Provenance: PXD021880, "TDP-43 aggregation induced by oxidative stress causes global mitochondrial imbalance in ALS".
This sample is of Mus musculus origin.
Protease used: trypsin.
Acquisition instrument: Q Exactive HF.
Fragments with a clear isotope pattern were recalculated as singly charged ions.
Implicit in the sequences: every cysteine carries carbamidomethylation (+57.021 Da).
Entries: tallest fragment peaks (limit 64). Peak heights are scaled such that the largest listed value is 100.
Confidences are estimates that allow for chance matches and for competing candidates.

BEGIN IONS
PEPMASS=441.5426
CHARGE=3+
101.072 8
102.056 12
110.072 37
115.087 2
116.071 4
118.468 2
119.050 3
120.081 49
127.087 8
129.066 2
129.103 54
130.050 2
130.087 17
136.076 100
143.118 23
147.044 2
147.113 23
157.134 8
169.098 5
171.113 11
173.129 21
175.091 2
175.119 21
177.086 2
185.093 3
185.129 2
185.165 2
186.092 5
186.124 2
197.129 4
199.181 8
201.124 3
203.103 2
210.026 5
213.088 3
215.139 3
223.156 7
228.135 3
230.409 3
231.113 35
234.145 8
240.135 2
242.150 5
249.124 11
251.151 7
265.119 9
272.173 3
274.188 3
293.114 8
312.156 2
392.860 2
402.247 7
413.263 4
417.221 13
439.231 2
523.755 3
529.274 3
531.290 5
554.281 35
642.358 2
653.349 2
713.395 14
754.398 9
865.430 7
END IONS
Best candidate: EFYETVHNQR, 0.99
Modified residues: none | Molecular formula: C58H83N17O19 | Monoisotopic mass: 1321.6051 Da | Mass error: +0.6 ppm | Matched intensity: 52% | Bond coverage: 6 of 9 | From protein: Cell division control protein 45 homolog (Cdc45, Q9Z1X9) | Species: Mus musculus | Measured neutral mass: 1321.606 Da
Peak assignments: 101.072 imm Q, 102.056 a1, 110.072 imm H, 120.081 imm F, 136.076 imm Y, 173.129 internal TV-CO, 175.119 y1, 201.124 internal TV, 249.124 a2, 265.119 internal YE-CO, 293.114 internal YE, 417.221 y3, 523.755 y8++, 554.281 y4, 653.349 y5, 754.398 y6, 865.430 y7-H2O